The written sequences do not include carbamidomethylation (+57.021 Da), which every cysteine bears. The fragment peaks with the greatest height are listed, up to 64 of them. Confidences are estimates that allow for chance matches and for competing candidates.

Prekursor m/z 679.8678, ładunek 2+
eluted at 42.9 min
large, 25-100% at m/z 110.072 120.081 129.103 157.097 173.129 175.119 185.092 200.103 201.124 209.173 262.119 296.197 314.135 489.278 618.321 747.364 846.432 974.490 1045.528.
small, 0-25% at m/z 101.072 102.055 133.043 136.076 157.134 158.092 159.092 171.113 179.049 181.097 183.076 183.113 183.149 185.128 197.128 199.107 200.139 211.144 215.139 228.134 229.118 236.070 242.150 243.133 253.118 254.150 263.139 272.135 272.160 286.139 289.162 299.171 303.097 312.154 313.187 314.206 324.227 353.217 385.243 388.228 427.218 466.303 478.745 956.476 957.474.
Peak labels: Q immonium at 101.072; E immonium at 102.055; internal LA-CO at 157.134; y(1)-NH3 at 158.092; a(2) at 173.129; y(1) at 175.119; b(2)-H2O at 183.113; internal LA at 185.128; internal AQ at 200.103; internal QV-CO at 200.139; b(2) at 201.124; internal QV at 228.134; internal VE at 229.118; internal SLA-H2O at 254.150; y(2)-NH3 at 272.135; internal SLA at 272.160; y(2) at 289.162; b(3)-H2O at 296.197; internal AQV at 299.171; internal LAQ at 313.187; b(3) at 314.206; b(4) at 385.243; y(3) at 388.228; y(8)-H2O(2+) at 478.745; y(4) at 489.278; y(5) at 618.321; y(6) at 747.364; y(7) at 846.432; y(8)-H2O at 956.476; y(8) at 974.490; y(9) at 1045.528
Rank 1: LSLAQVEETVNR
ID confidence: confident
PTMs: none; Chemical formula: C57H99N17O21; Calculated mass: 1357.7201 Da; Error: +0.7 ppm; Share of listed intensity explained: 54%; Cleavages seen: 10 of 11; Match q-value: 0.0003; Source protein: Uncharacterized protein (BOX15_Mlig019532g2, A0A267EVH3); Neutral mass: 1357.721 Da; Order taken from the database: L1-S2

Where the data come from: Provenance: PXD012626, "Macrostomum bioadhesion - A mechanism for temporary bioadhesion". The sample was sourced from Macrostomum lignano. Sample conditions: strain: DV1. Proteolysis: trypsin. Instrument used: Q Exactive. Fragmentation used: HCD.